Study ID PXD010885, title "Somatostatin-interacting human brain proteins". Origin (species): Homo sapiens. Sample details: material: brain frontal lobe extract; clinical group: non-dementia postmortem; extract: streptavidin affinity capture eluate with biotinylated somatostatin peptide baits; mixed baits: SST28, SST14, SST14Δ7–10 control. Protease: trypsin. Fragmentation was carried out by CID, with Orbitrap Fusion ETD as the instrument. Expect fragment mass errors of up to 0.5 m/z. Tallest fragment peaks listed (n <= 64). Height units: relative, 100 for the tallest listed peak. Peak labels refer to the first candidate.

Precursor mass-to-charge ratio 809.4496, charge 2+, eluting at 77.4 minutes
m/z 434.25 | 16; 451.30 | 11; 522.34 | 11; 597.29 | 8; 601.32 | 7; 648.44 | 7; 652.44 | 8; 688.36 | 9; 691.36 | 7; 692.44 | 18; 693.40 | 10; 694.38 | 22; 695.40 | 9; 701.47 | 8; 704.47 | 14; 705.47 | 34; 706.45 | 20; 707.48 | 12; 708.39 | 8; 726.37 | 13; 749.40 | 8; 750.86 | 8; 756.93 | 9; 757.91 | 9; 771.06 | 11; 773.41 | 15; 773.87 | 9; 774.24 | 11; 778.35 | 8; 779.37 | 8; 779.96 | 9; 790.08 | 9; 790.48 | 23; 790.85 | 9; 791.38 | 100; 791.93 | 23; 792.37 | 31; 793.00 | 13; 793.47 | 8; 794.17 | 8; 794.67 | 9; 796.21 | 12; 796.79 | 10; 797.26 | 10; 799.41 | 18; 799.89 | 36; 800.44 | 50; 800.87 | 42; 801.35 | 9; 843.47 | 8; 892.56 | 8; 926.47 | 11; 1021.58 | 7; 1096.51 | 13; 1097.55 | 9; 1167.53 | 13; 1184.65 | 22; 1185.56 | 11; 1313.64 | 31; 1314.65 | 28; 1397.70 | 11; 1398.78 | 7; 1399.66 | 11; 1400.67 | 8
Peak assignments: 800.44: p-H2O^2 | 1184.65: y8 | 692.44: y4 | 434.25: b1 | 726.37: b3 | 1096.51: b7 | 1167.53: b8 | 451.30: y1 | 926.47: b5 | 522.34: y2 | 1185.56: y8 iso1 | 693.40: y4 iso1 | 1097.55: b7 iso1 | 892.56: y6 | 779.37: b4-H2O | 597.29: b2 | 1021.58: y7
Peptide: [iTRAQ8plex]-EYEAEGIAK[iTRAQ8plex]
Conf.: 0.99
Next best: nothing close
Chemical formula: C58[13C]14H116N16[15N]2O23
Calculated mass: 1616.8871 Da
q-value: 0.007
Measured neutral mass: 1616.885 Da
Stretches of unproven order: A4-E5, G6-I7